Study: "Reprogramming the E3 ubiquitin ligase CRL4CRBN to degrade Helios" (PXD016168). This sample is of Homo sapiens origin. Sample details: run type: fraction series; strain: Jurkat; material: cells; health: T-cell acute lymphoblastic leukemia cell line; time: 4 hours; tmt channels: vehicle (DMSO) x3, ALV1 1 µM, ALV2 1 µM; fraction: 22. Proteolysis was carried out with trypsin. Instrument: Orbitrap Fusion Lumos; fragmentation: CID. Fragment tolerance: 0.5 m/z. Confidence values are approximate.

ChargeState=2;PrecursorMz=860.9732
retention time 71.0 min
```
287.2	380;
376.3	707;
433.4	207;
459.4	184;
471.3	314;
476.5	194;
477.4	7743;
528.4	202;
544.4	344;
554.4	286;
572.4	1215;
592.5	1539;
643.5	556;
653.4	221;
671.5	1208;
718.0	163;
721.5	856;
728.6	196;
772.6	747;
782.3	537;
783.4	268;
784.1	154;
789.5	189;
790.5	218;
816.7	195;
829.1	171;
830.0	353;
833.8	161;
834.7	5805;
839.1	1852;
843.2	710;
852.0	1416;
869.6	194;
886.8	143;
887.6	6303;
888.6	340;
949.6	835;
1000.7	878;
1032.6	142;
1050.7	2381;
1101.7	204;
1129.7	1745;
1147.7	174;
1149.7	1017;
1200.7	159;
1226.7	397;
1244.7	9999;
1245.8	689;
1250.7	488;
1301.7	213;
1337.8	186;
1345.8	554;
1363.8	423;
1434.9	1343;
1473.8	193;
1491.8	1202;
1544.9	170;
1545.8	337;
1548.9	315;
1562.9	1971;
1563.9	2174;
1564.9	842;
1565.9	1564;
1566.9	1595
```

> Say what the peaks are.
376.3 -> y1 +K(+229.16), 477.4 -> y2 +T, 592.5 -> y3 +D, 721.5 -> y4 +E, 834.7 -> y5 +L, 949.6 -> y6 +D, 1050.7 -> y7 +T, 1149.7 -> y8 +V, 1250.7 -> y9 +T, 1434.9 -> y11 +PS, 287.2 -> b1 +(+229.16)-G, 471.3 -> b3 +PS, 572.4 -> b4 +T, 671.5 -> b5 +V, 772.6 -> b6 +T, 887.6 -> b7 +D, 1000.7 -> b8 +L, 1129.7 -> b9 +E, 1244.7 -> b10 +D, 1345.8 -> b11 +T, 1032.6 -> y7-H2O, 554.4 -> b4-H2O, 653.4 -> b5-H2O, 1226.7 -> b10-H2O, 544.4 -> a4, 643.5 -> a5, 1101.7 -> a9, 852.0 -> parent-H2O^2+, 888.6 -> b7 iso1, 1245.8 -> b10 iso1

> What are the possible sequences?
(+229.16)-GPSTVTDLEDTK(+229.16)
Estimated confidence: firm, 99%

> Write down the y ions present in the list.
y1, y2, y3, y4, y5, y6, y7, y8, y9 and y11.

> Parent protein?
AP-2 complex subunit alpha-2 (AP2A2, O94973), residues 620 to 631.